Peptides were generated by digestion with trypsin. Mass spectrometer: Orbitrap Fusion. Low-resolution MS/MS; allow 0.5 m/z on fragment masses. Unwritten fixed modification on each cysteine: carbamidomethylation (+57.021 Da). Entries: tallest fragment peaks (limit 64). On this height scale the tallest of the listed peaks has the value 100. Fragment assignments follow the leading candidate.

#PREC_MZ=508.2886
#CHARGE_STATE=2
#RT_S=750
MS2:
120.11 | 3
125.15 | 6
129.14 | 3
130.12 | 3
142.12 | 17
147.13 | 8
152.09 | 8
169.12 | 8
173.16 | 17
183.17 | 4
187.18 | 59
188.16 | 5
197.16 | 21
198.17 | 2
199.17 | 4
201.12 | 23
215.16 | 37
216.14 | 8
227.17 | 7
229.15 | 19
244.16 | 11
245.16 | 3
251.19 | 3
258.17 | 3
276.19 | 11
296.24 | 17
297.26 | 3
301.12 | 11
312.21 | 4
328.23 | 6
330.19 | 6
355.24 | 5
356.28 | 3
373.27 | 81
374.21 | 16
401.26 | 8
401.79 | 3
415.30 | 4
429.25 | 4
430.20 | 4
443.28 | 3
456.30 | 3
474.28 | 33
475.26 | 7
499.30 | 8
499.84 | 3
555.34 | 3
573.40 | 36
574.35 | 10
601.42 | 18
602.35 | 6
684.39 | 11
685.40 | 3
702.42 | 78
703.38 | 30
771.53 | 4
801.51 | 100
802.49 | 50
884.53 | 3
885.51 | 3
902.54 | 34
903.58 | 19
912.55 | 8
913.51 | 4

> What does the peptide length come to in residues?
Its length is 9 residues.

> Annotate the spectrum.
129.14 y(1)-H2O
130.12 y(1)-NH3
147.13 y(1)
187.18 a(2)
197.16 b(2)-H2O
215.16 b(2)
258.17 y(2)-H2O
276.19 y(2)
296.24 b(3)-H2O
355.24 y(3)-H2O
373.27 y(3)
374.21 y(3) M+1
401.26 y(7)++
415.30 a(4)
443.28 b(4)
456.30 y(4)-H2O
474.28 y(4)
475.26 y(4) M+1
499.30 precursor-H2O++
555.34 y(5)-H2O
573.40 y(5)
574.35 y(5) M+1
684.39 y(6)-H2O
702.42 y(6)
703.38 y(6) M+1
801.51 y(7)
802.49 y(7) M+1
884.53 y(8)-H2O
902.54 y(8)
903.58 y(8) M+1

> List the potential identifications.
LTVEVTPEK (99%)

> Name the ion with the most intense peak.
What appears at m/z 801.51 is y(7), namely the last 7 residues (VEVTPEK), charge 1+.

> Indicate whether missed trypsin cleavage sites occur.
None.

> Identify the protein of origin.
Peptidyl-prolyl cis-trans isomerase (Nmar_1730, A9A2U9), residues 75 to 83.